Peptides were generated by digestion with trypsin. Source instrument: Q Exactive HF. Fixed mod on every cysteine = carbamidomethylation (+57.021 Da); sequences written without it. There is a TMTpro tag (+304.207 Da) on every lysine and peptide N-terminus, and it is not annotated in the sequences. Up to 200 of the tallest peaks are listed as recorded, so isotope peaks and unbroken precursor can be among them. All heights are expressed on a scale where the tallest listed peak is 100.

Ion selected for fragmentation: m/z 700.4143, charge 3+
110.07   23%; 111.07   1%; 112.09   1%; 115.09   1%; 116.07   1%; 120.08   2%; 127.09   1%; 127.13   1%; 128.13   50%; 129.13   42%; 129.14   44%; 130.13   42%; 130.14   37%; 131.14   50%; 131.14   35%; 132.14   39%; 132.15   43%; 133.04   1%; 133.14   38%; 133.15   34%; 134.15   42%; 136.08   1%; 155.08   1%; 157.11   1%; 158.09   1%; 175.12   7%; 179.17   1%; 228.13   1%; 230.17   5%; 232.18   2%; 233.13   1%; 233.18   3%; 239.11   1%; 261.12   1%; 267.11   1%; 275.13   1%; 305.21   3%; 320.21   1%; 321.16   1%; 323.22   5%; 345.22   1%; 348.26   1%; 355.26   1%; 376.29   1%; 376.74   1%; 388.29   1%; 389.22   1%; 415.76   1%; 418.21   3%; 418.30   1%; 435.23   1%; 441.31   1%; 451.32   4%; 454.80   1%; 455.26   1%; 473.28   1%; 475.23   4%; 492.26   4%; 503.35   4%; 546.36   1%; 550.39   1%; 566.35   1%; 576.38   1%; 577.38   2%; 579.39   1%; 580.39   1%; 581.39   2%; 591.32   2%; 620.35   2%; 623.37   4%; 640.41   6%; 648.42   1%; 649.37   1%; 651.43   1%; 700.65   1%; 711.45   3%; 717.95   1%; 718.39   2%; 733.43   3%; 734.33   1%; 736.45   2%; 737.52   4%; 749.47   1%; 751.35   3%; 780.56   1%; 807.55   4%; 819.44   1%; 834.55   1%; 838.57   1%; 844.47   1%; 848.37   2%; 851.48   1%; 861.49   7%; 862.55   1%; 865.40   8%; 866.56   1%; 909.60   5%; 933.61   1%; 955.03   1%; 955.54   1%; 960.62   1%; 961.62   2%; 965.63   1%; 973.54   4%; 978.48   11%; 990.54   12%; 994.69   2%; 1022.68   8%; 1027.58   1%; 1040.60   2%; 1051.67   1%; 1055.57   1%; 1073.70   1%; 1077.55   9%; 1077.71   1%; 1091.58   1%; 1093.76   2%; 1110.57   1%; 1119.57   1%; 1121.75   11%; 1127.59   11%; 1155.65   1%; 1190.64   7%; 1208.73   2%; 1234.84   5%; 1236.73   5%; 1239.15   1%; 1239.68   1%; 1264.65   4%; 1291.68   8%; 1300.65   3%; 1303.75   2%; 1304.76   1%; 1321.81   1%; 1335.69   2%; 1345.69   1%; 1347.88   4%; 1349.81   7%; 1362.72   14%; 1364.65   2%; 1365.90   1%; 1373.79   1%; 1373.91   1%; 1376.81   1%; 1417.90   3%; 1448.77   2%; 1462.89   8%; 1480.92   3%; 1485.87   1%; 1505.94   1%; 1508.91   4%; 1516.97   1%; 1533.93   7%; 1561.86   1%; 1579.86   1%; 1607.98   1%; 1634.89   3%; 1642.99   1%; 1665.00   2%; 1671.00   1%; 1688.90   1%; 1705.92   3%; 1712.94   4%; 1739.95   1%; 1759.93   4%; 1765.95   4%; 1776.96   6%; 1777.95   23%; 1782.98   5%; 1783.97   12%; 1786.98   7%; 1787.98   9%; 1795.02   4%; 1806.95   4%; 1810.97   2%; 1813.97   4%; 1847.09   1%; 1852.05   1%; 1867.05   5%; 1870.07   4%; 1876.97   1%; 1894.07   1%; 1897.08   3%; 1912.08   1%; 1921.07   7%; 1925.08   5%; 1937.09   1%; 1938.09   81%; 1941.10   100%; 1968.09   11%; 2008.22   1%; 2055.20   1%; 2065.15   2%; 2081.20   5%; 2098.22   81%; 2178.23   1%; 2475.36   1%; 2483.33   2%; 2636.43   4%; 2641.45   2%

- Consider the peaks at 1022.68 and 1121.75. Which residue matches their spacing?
  Peak-to-peak difference 99.07; matches valine (V), residue mass 99.07.

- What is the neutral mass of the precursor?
  It is 2098.221 Da, since (m/z − 1.00728) × 3 gives that value.

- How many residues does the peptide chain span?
  13 residues.

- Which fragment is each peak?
  y1 +R at 175.12, y3 +PY at 435.23, y4 +G at 492.26, y5 +V at 591.32, y6 +C at 751.35, y7 +N at 865.40, y8 +L at 978.48, y9 +V at 1077.55, y10 +L at 1190.64, y11 +T at 1291.68, y12 +A at 1362.72, b1 +K at 737.52, b3 +AT at 909.60, b4 +L at 1022.68, b5 +V at 1121.75, b6 +L at 1234.84, b8 +NC at 1508.91, b9 +V at 1607.98, b10 +G at 1665.00, y1-H2O at 157.11, y1-NH3 at 158.09, y2-NH3 at 321.16, y3-NH3 at 418.21, y4-NH3 at 475.23, y6-NH3 at 734.33, y7-NH3 at 848.37, y12-NH3 at 1345.69, a2 at 780.56, a4 at 994.69, a5 at 1093.76, a8 at 1480.92, imm. R-NH3 at 112.09, imm. C(cam) at 133.04, imm. Y at 136.08, whole tag at 305.21, reporter ion at 127.13, reporter ion at 128.13, reporter ion at 129.13, reporter ion at 129.14, reporter ion at 130.13, reporter ion at 130.14, reporter ion at 131.14, reporter ion at 131.14, reporter ion at 132.14, reporter ion at 132.15, reporter ion at 133.14, reporter ion at 133.15, reporter ion at 134.15

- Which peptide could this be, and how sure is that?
  KATLVLNCVGPYR (99%)
Likely interfering peptide: VVHAFDM[Oxidation]EDLGDK, 3+, precursor 700.70. Ions: y1 at 451.32, b2 at 503.35, y2 at 566.35, y3 at 623.37, b3 at 640.41, b4 at 711.45, y4 at 736.45, y5 at 851.48, b6 at 973.54, b9 at 1364.65